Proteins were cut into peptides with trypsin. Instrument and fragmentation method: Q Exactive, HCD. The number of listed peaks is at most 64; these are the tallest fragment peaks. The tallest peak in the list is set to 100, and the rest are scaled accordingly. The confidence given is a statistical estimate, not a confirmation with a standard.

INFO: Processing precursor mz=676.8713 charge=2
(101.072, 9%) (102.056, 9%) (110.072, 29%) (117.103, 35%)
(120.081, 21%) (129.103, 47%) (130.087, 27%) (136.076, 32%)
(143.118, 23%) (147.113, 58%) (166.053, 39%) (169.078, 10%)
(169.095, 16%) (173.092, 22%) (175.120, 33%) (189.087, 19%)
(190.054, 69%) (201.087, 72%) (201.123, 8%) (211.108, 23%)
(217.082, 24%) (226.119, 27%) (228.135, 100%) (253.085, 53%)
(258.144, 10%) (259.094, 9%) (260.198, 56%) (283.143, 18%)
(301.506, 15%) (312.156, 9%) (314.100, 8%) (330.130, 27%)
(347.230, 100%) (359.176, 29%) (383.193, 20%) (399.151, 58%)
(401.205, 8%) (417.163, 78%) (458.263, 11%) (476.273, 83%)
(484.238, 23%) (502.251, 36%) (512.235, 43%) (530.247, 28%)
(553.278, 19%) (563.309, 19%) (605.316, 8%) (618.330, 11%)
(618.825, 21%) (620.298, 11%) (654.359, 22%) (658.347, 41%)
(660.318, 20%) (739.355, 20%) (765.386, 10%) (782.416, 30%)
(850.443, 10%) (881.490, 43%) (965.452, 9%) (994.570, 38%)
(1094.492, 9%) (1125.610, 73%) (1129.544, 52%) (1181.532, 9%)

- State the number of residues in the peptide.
  Its length is 11 residues.

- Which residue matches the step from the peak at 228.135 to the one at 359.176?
  The difference is 131.041, which corresponds to methionine (M), residue mass 131.040.

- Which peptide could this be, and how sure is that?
  VQMLVQHLQEK
How sure: very high, 99%

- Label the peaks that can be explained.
  101.072 -> imm. Q | 102.056 -> imm. E | 110.072 -> imm. H | 129.103 -> y1-H2O | 130.087 -> y1-NH3 | 147.113 -> y1 | 211.108 -> b2-NH3 | 228.135 -> b2 | 258.144 -> y2-H2O | 359.176 -> b3 | 563.309 -> y9²⁺ | 618.330 -> y10-H2O²⁺ | 618.825 -> y10-NH3²⁺ | 654.359 -> y5 | 765.386 -> y6-NH3 | 782.416 -> y6 | 881.490 -> y7 | 994.570 -> y8 | 1125.610 -> y9

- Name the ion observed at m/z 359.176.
  Identity of m/z 359.176: b3 - the first 3 residues (VQM), charge 1+.